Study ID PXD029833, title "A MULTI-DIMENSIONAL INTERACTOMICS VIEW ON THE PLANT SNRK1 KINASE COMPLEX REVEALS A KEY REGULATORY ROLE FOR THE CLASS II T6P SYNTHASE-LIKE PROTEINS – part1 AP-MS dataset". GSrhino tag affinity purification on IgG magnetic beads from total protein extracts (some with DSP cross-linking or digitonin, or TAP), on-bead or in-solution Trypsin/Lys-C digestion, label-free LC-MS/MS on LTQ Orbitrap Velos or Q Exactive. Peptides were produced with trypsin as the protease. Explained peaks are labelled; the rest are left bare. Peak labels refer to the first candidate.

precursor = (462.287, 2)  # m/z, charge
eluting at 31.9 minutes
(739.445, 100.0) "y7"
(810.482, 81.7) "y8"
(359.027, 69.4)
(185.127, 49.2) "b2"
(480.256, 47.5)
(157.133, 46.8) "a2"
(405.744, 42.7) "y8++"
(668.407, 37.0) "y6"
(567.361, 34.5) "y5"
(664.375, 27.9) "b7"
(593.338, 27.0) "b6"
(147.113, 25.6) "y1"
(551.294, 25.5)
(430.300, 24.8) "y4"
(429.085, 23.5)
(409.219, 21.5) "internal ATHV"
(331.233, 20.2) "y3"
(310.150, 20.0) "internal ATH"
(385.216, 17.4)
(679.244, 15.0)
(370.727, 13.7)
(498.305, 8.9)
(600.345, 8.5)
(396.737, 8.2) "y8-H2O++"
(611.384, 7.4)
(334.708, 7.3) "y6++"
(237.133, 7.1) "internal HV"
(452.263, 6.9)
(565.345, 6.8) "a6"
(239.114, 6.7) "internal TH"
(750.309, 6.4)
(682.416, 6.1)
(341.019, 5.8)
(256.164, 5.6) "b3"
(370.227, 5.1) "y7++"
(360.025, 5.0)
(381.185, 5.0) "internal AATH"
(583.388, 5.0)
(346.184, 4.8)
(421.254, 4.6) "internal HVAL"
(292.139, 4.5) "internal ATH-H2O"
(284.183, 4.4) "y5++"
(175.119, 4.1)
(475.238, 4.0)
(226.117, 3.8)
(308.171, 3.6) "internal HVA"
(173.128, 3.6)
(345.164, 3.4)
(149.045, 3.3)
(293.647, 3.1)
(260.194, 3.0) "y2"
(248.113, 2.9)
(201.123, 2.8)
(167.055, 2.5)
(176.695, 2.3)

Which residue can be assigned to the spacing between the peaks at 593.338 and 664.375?
The two peaks differ by 71.037; this matches alanine (A), residue mass 71.037.

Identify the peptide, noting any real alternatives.
  LAATHVALK (prob. 99%)

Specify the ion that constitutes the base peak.
m/z 739.445 is assigned as y7, that is, the last 7 residues (ATHVALK), charge 1+.

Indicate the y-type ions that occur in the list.
y1, y2, y3, y4, y5, y6, y7 and y8.

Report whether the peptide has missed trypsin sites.
None.

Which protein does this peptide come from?
Protein FLX-like 1 (FLXL1, Q93V84), residues 91 to 99 (other genes whose proteins hold it: 3).